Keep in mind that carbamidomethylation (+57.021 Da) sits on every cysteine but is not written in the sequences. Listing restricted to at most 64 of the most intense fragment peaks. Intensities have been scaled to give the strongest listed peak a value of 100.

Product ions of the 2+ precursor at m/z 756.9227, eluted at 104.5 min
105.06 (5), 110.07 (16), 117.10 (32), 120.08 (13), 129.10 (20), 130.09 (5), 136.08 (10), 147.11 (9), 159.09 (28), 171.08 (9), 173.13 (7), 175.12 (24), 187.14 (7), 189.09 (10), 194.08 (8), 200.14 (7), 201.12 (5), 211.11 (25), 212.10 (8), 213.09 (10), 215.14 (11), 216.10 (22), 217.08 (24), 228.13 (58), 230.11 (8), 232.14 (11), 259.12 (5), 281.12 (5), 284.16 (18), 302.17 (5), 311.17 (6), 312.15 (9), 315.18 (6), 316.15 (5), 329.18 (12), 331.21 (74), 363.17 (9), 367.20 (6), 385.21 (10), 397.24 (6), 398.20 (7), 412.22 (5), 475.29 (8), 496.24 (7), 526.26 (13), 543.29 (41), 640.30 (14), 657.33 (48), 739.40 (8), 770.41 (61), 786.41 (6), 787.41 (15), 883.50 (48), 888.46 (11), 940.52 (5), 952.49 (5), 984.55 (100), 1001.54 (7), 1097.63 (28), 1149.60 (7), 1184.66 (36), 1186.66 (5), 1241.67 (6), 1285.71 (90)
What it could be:
- VQTSLTLINPDVGR	99%
Monoisotopic mass: 1511.8308 Da | Share of listed intensity explained: 70% | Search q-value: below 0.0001 | Protein: Putative mitochondrial import receptor subunit tom40 (G4VRE1) | Location: 151-164 | Protein's organism: Schistosoma mansoni
What each peak is:
175.12: y1
232.14: y2
331.21: y3
543.29: y5
657.33: y6
770.41: y7
883.50: y8
984.55: y9
1097.63: y10
1184.66: y11
1285.71: y12
228.13: b2
329.18: b3
526.26: y5-NH3
640.30: y6-NH3
211.11: b2-NH3
311.17: b3-H2O
312.15: b3-NH3
398.20: b4-H2O
200.14: a2
171.08: int(TS-H2O)
173.13: int(SL-CO)
187.14: int(LT-CO)
189.09: int(TS)
201.12: int(SL)
212.10: int(NP)
213.09: int(PD)
215.14: int(LT)
230.11: int(QT)
284.16: int(TSL-H2O)
302.17: int(TSL)

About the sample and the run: Organism(s): Schistosoma mansoni. The digesting enzyme was trypsin.